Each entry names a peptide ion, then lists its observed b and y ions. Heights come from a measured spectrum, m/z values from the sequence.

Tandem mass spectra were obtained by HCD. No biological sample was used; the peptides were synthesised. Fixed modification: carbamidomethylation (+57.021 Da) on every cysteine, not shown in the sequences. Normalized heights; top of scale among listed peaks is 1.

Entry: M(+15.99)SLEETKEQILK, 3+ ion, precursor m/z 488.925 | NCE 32
147.113[0.88] y1
235.075[0.27] b2
260.197[0.55] y2
348.159[0.12] b3
373.281[0.15] y3
379.742[0.16] y6++
430.266[0.69] y7++
477.201[0.02] b4
482.718[0.01] b8++
494.787[0.31] y8++
501.340[0.17] y4
546.747[0.03] b9++
559.309[1.00] y9++
606.244[0.01] b5
615.851[0.44] y10++
630.382[0.48] y5
659.367[0.36] y11++
758.477[0.17] y6
859.525[0.20] y7
988.567[0.15] y8
1092.488[0.02] b9
1117.610[0.09] y9

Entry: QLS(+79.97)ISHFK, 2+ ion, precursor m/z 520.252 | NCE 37
147.113[0.49] y1
242.150[0.05] b2
294.181[0.73] y2
409.148[0.01] b3
431.240[0.32] y3
447.199[0.02] b7++
518.272[1.00] y4
798.355[0.04] y6
893.392[0.01] b7

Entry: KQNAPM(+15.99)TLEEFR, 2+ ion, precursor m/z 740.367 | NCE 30
175.119[0.17] y1
257.161[0.17] b2
322.187[0.43] y2
371.204[0.11] b3
442.241[0.38] b4
451.230[0.13] y3
519.750[0.28] y8++
555.268[0.06] y9++
580.273[0.15] y4
686.329[0.02] b6
693.357[0.09] y5
787.377[0.02] b7
794.404[0.13] y6
900.461[0.04] b8
941.440[0.08] y7
1029.503[0.04] b9
1038.492[1.00] y8
1109.530[0.23] y9
1158.546[0.08] b10
1223.573[0.47] y10
1351.631[0.11] y11

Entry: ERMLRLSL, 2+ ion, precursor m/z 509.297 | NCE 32
132.102[0.18] y1
219.134[0.30] y2
286.151[0.10] b2
332.218[0.02] y3
343.692[0.35] b5++
400.234[0.06] b6++
417.191[0.04] b3
443.750[0.37] b7++
444.776[1.00] y7++
488.319[0.12] y4
530.276[0.07] b4
601.403[0.17] y5
732.444[0.45] y6

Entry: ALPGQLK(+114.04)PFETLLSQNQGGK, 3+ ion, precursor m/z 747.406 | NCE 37
147.113[0.08] y1
185.128[0.15] b2
204.134[0.07] y2
261.156[0.24] y3
339.203[0.04] b4
389.214[0.17] y4
467.261[0.07] b5
503.257[0.33] y5
631.316[0.19] y6
718.348[1.00] y7
822.483[0.04] b7
830.936[0.04] y14++
831.432[0.77] y8
944.516[0.21] y9
1028.545[0.07] y18++
1045.564[0.19] y10
1174.606[0.07] y11
1418.727[0.24] y13

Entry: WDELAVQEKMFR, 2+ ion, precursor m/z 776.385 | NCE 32
175.119[0.17] y1
302.114[0.52] b2
322.187[0.11] y2
419.716[0.02] y6++
431.156[0.63] b3
453.228[0.18] y3
469.250[0.08] y7++
504.768[0.11] y8++
544.240[0.10] b4
561.310[0.11] y9++
581.323[0.27] y4
615.277[0.09] b5
625.832[0.15] y10++
683.345[0.16] y11++
710.365[0.26] y5
714.346[0.04] b6
838.424[0.77] y6
937.492[0.79] y7
1008.530[1.00] y8
1121.614[0.33] y9
1230.582[0.02] b10
1250.656[0.24] y10
1365.683[0.19] y11
1377.651[0.05] b11

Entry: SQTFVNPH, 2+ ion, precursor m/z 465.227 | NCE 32
156.077[0.46] y1
216.098[0.47] b2
253.130[1.00] y2
307.158[0.03] y5++
317.146[0.07] b3
357.682[0.23] y6++
367.172[0.19] y3
421.711[1.00] y7++
466.241[0.24] y4
613.309[0.20] y5
714.357[0.27] y6
842.416[0.01] y7

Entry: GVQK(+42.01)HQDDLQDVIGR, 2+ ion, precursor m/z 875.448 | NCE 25
157.097[0.07] b2
232.140[0.47] y2
285.156[0.23] b3
345.224[0.33] y3
444.293[0.57] y4
455.261[0.36] b4
559.320[0.22] y5
592.320[0.48] b5
648.321[0.59] y11++
687.378[0.28] y6
720.379[0.54] b6
733.373[0.74] y12++
788.392[0.25] b14++
797.403[0.64] y13++
800.462[0.64] y7
835.406[0.30] b7
846.937[0.18] y14++
915.489[0.27] y8
950.433[0.41] b8
1030.516[0.60] y9
1063.517[0.22] b9
1158.575[0.91] y10
1295.634[1.00] y11
1306.602[0.32] b11
1405.671[0.25] b12
1465.739[0.10] y12
1518.755[0.30] b13

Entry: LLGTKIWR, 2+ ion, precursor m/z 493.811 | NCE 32
175.119[0.17] y1
227.175[0.16] b2
284.197[0.05] b3
301.692[0.06] y4++
352.216[0.07] y5++
361.198[0.09] y2
380.727[0.37] y6++
437.269[0.53] y7++
474.282[0.22] y3
602.377[0.21] y4
703.425[0.16] y5
760.446[1.00] y6
873.531[0.12] y7

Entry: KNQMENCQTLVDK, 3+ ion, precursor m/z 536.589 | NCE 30
147.113[0.32] y1
262.140[0.66] y2
316.147[0.05] b5++
361.208[0.43] y3
371.204[0.39] b3
373.169[0.19] b6++
432.218[0.13] y7++
453.184[0.18] b7++
474.292[0.45] y4
489.240[0.05] y8++
502.244[0.29] b4
567.737[0.05] b9++
575.340[1.00] y5
631.287[0.29] b5
703.398[0.46] y6
745.330[0.31] b6
863.429[0.18] y7
905.360[0.10] b7
977.472[0.08] y8

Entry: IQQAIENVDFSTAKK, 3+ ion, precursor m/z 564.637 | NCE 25
147.113[0.01] y1
242.150[0.38] b2
341.200[0.03] y6++
370.208[0.08] b3
398.714[0.03] y7++
441.246[0.04] b4
448.248[0.02] y8++
505.269[0.04] y9++
534.325[0.05] y5
554.330[0.05] b5
569.791[0.10] y10++
626.333[0.10] y11++
661.851[0.32] y12++
681.393[0.11] y6
683.372[0.03] b6
725.880[1.00] y13++
789.910[0.18] y14++
796.420[0.21] y7
797.415[0.11] b7
895.488[0.03] y8
896.484[0.02] b8
1009.531[0.04] y9
1011.511[0.02] b9
1138.574[0.05] y10
1251.658[0.01] y11

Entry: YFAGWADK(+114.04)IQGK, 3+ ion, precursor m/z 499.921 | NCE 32
147.113[0.16] y1
204.134[0.85] y2
311.139[0.49] b2
332.193[0.64] y3
344.211[0.04] y5++
382.176[0.09] b3
401.725[0.05] y6++
437.243[0.12] y7++
439.198[0.06] b4
445.277[0.62] y4
530.283[0.31] y8++
558.793[0.20] y9++
594.312[0.19] y10++
625.277[0.05] b5
667.846[0.06] y11++
687.415[0.34] y5
696.314[0.03] b6
802.442[0.70] y6
873.479[1.00] y7
1053.479[0.01] b8
1059.558[0.09] y8
1116.580[0.16] y9
1187.617[0.02] y10

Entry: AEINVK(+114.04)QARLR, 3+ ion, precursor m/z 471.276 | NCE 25
201.087[0.25] b2
314.171[0.02] b3
322.204[0.01] y5++
443.272[0.12] y6++
492.807[0.12] y7++
549.828[0.64] y8++
606.370[1.00] y9++
670.891[0.14] y10++